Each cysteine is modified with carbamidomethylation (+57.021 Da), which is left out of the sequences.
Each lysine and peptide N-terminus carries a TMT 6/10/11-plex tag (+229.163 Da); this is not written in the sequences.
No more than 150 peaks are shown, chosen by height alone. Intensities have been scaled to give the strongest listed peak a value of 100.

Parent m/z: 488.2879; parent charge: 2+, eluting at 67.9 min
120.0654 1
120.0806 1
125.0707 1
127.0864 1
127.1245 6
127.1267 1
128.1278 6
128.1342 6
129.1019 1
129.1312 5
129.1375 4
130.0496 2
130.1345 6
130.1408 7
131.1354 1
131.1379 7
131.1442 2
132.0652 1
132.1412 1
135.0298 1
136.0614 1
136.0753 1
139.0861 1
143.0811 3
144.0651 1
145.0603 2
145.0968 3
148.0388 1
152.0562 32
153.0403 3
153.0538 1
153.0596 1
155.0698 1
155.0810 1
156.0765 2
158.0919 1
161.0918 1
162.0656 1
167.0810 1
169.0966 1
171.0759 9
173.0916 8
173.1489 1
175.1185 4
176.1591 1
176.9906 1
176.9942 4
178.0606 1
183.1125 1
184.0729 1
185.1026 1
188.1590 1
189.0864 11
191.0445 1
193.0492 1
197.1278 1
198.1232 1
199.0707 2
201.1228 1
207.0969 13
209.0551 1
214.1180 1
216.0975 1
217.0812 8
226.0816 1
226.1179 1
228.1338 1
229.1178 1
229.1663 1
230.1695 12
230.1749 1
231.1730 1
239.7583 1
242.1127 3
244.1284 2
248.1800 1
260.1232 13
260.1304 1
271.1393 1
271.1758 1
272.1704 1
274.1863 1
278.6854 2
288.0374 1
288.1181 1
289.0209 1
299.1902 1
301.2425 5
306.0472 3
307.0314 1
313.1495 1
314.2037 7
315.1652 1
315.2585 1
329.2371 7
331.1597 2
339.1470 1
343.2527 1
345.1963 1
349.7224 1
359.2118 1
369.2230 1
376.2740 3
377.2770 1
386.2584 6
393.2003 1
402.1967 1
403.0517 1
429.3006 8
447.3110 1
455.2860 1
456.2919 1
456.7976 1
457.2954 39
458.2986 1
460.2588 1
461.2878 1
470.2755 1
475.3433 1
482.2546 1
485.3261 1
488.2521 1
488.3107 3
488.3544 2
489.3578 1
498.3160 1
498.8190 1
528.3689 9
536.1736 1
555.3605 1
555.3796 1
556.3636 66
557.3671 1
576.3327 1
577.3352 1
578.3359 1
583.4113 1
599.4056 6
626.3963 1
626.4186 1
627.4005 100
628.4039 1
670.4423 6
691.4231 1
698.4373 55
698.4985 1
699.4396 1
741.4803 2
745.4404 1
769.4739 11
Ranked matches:
1. VGAVAAATS (secure)
Theoretical neutral mass: 974.5600 Da
Error: +1.3 ppm
Share of listed intensity explained: 76%
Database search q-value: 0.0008
Protein: Polyadenylate-binding protein 4 (PABPC4, Q13310)
Residues: 636-644
Measured neutral mass: 974.561 Da
Order not shown by the fragments: T8-S9
Ion assignments:
reporter ion 127.1245
reporter ion 127.1267
reporter ion 128.1278
reporter ion 128.1342
reporter ion 129.1312
reporter ion 129.1375
reporter ion 130.1345
reporter ion 130.1408
reporter ion 131.1354
reporter ion 131.1379
reporter ion 131.1442
reporter ion M+1 132.1412
int(AA) 143.0811
int(AT-CO) 145.0968
int(AT-H2O) 155.0810
int(AT) 173.0916
y(2)-H2O 189.0864
y(2) 207.0969
int(AAA) 214.1180
int(AAT-H2O) 226.1179
int(GAV) 228.1338
intact tag 230.1695
intact tag M+1 231.1730
int(AAT) 244.1284
y(3)-H2O 260.1232
a(1) 301.2425
int(AAAT) 315.1652
b(1) 329.2371
y(4)-H2O 331.1597
b(2) 386.2584
y(5)-H2O 402.1967
a(3) 429.3006
b(3) 457.2954
b(3) M+1 458.2986
a(4) 528.3689
b(4) 556.3636
b(4) M+1 557.3671
a(5) 599.4056
b(5) 627.4005
b(5) M+1 628.4039
a(6) 670.4423
b(6) 698.4373
b(6) M+1 699.4396
a(7) 741.4803
b(7) 769.4739

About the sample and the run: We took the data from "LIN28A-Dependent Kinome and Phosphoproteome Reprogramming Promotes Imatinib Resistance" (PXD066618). Sample source (organism): Homo sapiens. Sample details: material: cells; medium: IMDM with GlutaMAX and 10% fetal bovine serum; extract: pSer/pThr phosphopeptides (Ti4+-IMAC). The digestion used trypsin. Run on Q Exactive Plus, fragmented with HCD.